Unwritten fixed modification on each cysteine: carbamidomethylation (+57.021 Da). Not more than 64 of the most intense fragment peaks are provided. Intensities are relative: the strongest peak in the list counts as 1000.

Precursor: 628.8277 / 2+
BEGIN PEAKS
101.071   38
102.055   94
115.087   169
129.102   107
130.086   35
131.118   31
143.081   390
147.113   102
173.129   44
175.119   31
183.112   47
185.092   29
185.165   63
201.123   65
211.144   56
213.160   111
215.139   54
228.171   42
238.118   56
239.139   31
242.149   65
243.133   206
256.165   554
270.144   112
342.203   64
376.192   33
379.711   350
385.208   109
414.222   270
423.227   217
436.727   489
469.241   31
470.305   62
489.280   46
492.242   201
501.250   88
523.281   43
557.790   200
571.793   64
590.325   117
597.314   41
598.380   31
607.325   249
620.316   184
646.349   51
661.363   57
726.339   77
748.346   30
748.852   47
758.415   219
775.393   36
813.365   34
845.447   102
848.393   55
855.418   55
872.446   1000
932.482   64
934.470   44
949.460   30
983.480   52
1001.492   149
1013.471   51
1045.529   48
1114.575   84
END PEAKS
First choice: [Carbamyl]-VLEPENKQEK
How sure: high
Alternatives: none close
Mods: carbamylation on the N-terminus | Theoretical neutral mass: 1255.6408 Da | Precursor error: +0.0 ppm | Protein: Remodeling and spacing factor 1 (RSF1, Q96T23) | Position in protein: 752-761 | Measured neutral mass: 1255.641 Da
Fragment assignments:
BEGIN PEAKS
101.071   38 immonium Q
102.055   94 immonium E
115.087   169 a1
129.102   107 y1-H2O
130.086   35 y1-NH3
131.118   31 none
143.081   390 b1
147.113   102 y1
173.129   44 none
175.119   31 none
183.112   47 none
185.092   29 none
185.165   63 none
201.123   65 none
211.144   56 none
213.160   111 none
215.139   54 int. LE-CO
228.171   42 a2
238.118   56 none
239.139   31 none
242.149   65 none
243.133   206 int. LE
256.165   554 b2
270.144   112 none
342.203   64 none
376.192   33 none
379.711   350 none
385.208   109 b3
414.222   270 none
423.227   217 none
436.727   489 y7^2+
469.241   31 int. PENK
470.305   62 none
489.280   46 none
492.242   201 y8-H2O^2+
501.250   88 y8^2+
523.281   43 none
557.790   200 y9^2+
571.793   64 none
590.325   117 none
597.314   41 none
598.380   31 none
607.325   249 none
620.316   184 precursor-NH3^2+
646.349   51 y5
661.363   57 none
726.339   77 int. PENKQE
748.346   30 none
748.852   47 none
758.415   219 none
775.393   36 y6
813.365   34 none
845.447   102 none
848.393   55 none
855.418   55 y7-NH3
872.446   1000 y7
932.482   64 none
934.470   44 none
949.460   30 none
983.480   52 y8-H2O
1001.492   149 y8
1013.471   51 none
1045.529   48 none
1114.575   84 y9
END PEAKS

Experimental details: organism=Homo sapiens. Conditions of this sample: strain: U2OS; treatment: hydroxyurea; time: 24 h; extract: His10-SUMO-2 conjugate purification (denaturing). Cleavage enzyme: trypsin. Method used for fragmentation: HCD.